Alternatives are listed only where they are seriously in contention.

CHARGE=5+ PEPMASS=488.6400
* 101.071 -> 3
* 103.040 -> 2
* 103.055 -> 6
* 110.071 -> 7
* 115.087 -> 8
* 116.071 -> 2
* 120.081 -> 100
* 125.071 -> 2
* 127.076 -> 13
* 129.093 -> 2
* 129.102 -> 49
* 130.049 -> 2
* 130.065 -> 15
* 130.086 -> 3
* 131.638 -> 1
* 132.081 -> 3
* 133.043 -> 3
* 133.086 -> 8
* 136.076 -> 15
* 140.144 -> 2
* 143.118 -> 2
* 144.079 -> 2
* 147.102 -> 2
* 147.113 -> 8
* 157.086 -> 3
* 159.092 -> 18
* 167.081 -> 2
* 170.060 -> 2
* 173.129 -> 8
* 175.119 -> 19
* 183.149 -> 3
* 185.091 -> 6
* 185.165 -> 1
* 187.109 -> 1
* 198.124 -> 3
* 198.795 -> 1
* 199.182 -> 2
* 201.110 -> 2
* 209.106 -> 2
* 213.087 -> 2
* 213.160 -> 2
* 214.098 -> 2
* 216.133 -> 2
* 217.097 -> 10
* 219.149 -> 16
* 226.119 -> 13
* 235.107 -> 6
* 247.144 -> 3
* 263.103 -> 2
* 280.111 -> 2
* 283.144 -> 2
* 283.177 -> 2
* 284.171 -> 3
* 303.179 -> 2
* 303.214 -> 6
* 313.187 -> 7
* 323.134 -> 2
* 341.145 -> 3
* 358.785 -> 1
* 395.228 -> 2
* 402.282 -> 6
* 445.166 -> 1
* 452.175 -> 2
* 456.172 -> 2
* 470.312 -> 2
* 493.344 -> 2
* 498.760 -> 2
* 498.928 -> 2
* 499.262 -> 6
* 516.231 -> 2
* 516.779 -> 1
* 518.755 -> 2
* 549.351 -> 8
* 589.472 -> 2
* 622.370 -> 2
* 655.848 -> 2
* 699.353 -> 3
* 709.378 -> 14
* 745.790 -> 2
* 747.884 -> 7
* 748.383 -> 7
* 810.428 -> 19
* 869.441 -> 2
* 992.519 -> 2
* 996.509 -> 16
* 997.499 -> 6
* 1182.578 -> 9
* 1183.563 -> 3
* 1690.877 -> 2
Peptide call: VFDPQN(deam)DKPSKWWTC(cam)FVKR [outside chance, 35%]; VFDPQ(deam)NDKPSKWWTC(cam)FVKR [outside chance, 30%]; VFDPQNDKPSKWWTC(cam)FVKR isolated at M+1 [outside chance, 25%]
Source protein: Actin-related protein 2/3 complex subunit 3 (ARPC3, O15145)
Peak annotations (first sequence): [(175.119, "y1"), (303.214, "y2"), (402.282, "y3"), (549.351, "y4"), (709.378, "y5"), (810.428, "y6"), (996.509, "y7"), (498.760, "y7++"), (1182.578, "y8"), (655.848, "y9++"), (699.353, "y10++"), (747.884, "y11++"), (498.928, "y11+++"), (869.441, "y13++"), (247.144, "b2"), (219.149, "a2"), (167.081, "int. PS-H2O"), (185.091, "int. PS"), (198.124, "int. PQ-CO"), (213.087, "int. DP"), (216.133, "int. SK"), (226.119, "int. PQ"), (235.107, "int. FD-CO"), (263.103, "int. FD"), (313.187, "int. KPS"), (341.145, "int. DPQ"), (456.172, "int. DPQN(deam)"), (101.071, "immonium Q"), (120.081, "immonium F"), (133.043, "immonium C(cam)"), (159.092, "immonium W"), (748.383, "y11++ M+1")]

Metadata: Sample species: Homo sapiens. The sample: material: peripheral blood mononuclear cells; treatment: untreated control; extract: cytoplasmic proteins; method: LC-MS/MS, Q Exactive. Proteolysis: trypsin. For these spectra the fragmentation method was HCD.